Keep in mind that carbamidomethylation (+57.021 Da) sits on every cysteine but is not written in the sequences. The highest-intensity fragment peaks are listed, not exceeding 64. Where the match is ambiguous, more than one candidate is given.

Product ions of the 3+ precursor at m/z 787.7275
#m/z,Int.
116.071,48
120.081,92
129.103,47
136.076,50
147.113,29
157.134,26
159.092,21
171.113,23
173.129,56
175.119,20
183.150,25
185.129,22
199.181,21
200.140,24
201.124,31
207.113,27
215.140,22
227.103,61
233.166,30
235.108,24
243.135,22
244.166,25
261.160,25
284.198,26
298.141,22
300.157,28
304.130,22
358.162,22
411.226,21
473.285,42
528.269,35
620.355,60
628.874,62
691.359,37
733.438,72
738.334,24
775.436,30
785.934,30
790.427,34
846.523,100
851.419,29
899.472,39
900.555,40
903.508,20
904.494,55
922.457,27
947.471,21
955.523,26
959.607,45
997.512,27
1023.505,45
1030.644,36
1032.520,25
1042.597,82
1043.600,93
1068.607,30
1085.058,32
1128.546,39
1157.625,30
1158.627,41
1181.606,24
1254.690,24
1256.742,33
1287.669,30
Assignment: KLTYTQFDMPLTAIEDFAEK
Certainty: 0.90
Other possibilities: none in contention
Calculated monoisotopic mass: 2360.1610 Da
Precursor error: -0.1 ppm
Bond coverage: 7 of 19
Precursor neutral mass: 2360.161 Da
Order not shown by the fragments: K1-D8, P10-L11, E15-E19
Fragment matches: 120.081 -> F immonium; 129.103 -> y1-H2O; 136.076 -> Y immonium; 147.113 -> y1; 738.334 -> y6; 851.419 -> y7; 922.457 -> y8; 997.512 -> b8; 1023.505 -> y9; 1128.546 -> b9

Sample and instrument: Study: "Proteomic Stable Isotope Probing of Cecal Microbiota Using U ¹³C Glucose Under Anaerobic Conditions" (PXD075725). Proteomic stable isotope probing was used to identify active members of mouse cecal microbiota that assimilate carbon from glucose. Cecal microbiota were incubated anaerobically in deoxygenated M9 medium with 100% U-13C glucose, and proteins were analysed by metaproteomics to measure 13C incorporation. Sample details: organism: mouse cecal microbiota; treatment: 100% U-13C glucose labelling; medium: deoxygenated M9 medium with 0.3 g/L sodium thioglycolate; setting: anaerobic incubation. Protein digestion was performed with trypsin. Instrument: Orbitrap Fusion Lumos; fragmentation: HCD.